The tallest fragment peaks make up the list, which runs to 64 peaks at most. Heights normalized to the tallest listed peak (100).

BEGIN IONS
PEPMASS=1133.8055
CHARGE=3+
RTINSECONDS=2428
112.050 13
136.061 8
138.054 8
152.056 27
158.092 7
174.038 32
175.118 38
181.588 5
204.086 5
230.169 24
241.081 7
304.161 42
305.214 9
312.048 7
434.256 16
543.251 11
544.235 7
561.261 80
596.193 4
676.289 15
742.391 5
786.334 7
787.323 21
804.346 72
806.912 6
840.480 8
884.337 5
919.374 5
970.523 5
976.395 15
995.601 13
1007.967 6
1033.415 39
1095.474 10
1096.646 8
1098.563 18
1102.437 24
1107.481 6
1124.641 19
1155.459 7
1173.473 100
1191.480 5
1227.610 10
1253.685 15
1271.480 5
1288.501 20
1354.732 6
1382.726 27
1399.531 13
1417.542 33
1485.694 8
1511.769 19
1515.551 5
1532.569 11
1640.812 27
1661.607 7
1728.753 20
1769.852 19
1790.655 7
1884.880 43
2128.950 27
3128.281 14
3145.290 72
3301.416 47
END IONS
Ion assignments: 175.118 -> y1 +R | 304.161 -> y2 +E | 561.261 -> y4 +QE | 676.289 -> y5 +D | 804.346 -> y6 +Q | 919.374 -> y7 +D | 976.395 -> y8 +G | 1033.415 -> y9 +G | 434.256 -> b1 +(+304.21)-E | 995.601 -> b3 +K(+304.21)E | 1124.641 -> b4 +E | 1253.685 -> b5 +E | 1382.726 -> b6 +E | 1511.769 -> b7 +E | 1640.812 -> b8 +E | 1769.852 -> b9 +E | 1884.880 -> b10 +D | 2128.950 -> b12 +ED | 158.092 -> y1-NH3 | 543.251 -> y4-H2O | 544.235 -> y4-NH3 | 786.334 -> y6-H2O | 787.323 -> y6-NH3 | 1102.437 -> y10-H3PO4 | 1173.473 -> y11-H3PO4 | 1288.501 -> y12-H3PO4 | 1417.542 -> y13-H3PO4 | 1532.569 -> y14-H3PO4 | 1661.607 -> y15-H3PO4 | 1790.655 -> y16-H3PO4 | 1096.646 -> a4 | 1354.732 -> a6 | 305.214 -> cleaved tag
Candidate: (+304.21)-EK(+304.21)EEEEEEEDEDAS(+79.97)GGDQDQEER [secure]
Chemical formula: C119[13C]14H206N31[15N]4O66P; Precursor error: +0.6 ppm; Bonds covered: 18 of 22; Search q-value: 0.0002

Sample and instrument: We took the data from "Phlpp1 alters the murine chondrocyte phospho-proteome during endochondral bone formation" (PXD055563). The sample analysed here came from Mus musculus. The peptides come from proteins digested with trypsin. Instrument of acquisition: Orbitrap Fusion Lumos.